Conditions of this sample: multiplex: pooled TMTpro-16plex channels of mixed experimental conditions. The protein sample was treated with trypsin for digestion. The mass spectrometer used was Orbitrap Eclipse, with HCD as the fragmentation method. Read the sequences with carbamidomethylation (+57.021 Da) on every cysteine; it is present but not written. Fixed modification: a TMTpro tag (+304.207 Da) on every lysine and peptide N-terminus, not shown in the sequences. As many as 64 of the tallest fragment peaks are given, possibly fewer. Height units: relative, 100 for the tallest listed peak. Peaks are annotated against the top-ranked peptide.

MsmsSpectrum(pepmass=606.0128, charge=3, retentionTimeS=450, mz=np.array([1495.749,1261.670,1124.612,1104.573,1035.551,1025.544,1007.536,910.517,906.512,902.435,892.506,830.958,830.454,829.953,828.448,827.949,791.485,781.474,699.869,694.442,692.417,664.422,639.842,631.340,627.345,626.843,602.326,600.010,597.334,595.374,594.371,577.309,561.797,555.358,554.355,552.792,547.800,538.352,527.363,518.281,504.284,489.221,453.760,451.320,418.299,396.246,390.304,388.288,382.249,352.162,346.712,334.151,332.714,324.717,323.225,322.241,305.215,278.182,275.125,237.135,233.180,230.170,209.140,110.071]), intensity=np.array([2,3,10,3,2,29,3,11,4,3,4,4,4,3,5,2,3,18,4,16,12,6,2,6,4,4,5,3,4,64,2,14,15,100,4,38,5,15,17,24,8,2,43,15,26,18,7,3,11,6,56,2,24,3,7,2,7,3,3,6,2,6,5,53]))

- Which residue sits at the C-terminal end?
  The residue is lysine (K).

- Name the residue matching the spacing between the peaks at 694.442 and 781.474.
  A residue mass of 87.032, that of serine (S), matches the observed gap of 87.032.

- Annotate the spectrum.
  451.320: y1 +K, 538.352: y2 +S, 595.374: y3 +G, 694.442: y4 +V, 781.474: y5 +S, 910.517: y6 +E, 1025.544: y7 +D, 1124.612: y8 +V, 1261.670: y9 +H, 631.340: y9^2, 699.869: y10^2 +H, 418.299: b1 +L, 555.358: b2 +H, 278.182: b2^2, 692.417: b3 +H, 346.712: b3^2, 791.485: b4 +V, 396.246: b4^2, 906.512: b5 +D, 453.760: b5^2, 1035.551: b6 +E, 518.281: b6^2, 561.797: b7^2 +S, 639.842: b9^2 +VG, 892.506: y6-18, 1007.536: y7-18, 1104.573: b7-18, 552.792: b7-18^2, 602.326: b8-18^2, 390.304: a1, 527.363: a2, 664.422: a3, 600.010: parent-18^3, 209.140: HV-28 internal, 237.135: HV internal, 275.125: HH internal, 352.162: HVD internal, 489.221: HHVD internal, 110.071: imm(H), 305.215: cleaved tag

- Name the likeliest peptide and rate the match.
  LHHVDESVGSK
How sure: 0.99

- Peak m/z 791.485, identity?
  The annotation at m/z 791.485 is b4, which stands for the first 4 residues (LHHV), charge 1+.

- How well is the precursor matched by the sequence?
  The mass error is +1.6 ppm, as the calculated m/z is 606.0118.

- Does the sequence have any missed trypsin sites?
  No.